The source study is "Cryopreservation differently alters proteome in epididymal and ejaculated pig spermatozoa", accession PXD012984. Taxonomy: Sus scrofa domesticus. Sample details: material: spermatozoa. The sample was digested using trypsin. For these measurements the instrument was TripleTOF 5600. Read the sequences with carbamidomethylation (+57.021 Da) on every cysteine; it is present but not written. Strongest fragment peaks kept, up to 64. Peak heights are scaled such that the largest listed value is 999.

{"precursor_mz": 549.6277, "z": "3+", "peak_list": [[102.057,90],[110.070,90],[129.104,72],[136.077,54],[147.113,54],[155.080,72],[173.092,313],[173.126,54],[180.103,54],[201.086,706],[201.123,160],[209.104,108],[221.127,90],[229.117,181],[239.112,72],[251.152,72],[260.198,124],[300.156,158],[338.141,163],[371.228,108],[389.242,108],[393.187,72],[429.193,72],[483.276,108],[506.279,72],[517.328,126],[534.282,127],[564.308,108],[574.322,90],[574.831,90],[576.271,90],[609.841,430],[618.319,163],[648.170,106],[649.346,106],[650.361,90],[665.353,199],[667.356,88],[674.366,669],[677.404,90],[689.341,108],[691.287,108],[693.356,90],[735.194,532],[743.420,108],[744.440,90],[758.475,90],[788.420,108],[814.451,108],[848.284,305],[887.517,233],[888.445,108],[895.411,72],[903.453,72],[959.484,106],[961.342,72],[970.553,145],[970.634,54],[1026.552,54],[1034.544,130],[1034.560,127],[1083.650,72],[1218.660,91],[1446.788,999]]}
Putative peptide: AEVEAIM[Oxidation]EQLKELK
Reliability: 99%
Elemental formula: C71H123N17O25S
Calculated monoisotopic mass: 1645.8597 Da
Precursor error: +1.0 ppm
Intensity explained: 55%
Bond coverage: 12 of 13
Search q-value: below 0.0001
Measured neutral mass: 1645.861 Da
Ions assigned: 147.11 (y1), 260.20 (y2), 389.24 (y3), 517.33 (y4), 758.48 (y6), 887.52 (y7), 1034.56 (y8), 574.32 (y9++), 1218.66 (y10), 609.84 (y10++), 674.37 (y11++), 1446.79 (y12), 788.42 (y13++), 201.09 (b2), 300.16 (b3), 429.19 (b4), 129.10 (y1-H2O), 371.23 (y3-H2O), 970.55 (y8-CH4SO), 665.35 (y11-H2O++), 173.09 (a2), 201.12 (internal EV-CO), 229.12 (internal EV)